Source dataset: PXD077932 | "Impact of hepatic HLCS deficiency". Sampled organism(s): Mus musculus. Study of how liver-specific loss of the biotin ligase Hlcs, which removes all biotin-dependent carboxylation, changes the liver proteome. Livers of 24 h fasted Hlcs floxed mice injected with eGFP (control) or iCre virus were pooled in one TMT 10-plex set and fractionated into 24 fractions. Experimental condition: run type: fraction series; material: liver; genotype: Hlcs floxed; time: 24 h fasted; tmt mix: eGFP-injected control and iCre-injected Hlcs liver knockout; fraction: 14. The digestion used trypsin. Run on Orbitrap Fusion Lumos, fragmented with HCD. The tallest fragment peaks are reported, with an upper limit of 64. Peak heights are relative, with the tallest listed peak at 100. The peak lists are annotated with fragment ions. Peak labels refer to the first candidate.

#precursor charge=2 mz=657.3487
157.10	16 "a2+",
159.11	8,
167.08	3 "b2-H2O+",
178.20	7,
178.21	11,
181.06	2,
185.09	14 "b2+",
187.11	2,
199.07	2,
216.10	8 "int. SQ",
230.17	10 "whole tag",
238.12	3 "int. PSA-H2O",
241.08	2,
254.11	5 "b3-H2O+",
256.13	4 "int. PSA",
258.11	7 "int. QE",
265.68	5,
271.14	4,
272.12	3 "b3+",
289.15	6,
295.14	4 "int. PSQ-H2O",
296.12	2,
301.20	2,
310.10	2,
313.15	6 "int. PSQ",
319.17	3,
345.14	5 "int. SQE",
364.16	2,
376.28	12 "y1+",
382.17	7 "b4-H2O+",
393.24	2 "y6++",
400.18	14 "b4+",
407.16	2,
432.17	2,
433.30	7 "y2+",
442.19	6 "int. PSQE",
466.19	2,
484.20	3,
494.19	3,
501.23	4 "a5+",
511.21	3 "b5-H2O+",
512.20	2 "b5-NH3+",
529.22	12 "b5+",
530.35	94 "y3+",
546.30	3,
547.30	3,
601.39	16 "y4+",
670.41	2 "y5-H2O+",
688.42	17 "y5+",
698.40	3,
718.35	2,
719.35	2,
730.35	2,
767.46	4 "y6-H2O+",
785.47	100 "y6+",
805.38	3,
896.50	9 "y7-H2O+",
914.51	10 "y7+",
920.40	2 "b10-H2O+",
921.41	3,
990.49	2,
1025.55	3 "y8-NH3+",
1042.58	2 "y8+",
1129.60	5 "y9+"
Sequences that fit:
1. SPSQEPSAPGK(tmt) (secure)
Modifications: a TMT 6/10/11-plex tag on K11
Chemical formula: C53[13C]4H93N14[15N]O20
Theoretical neutral mass: 1312.6826 Da
Mass error: +0.2 ppm
Protein's organism: Mus musculus
Measured neutral mass: 1312.683 Da
Stretches of unproven order: S1-P2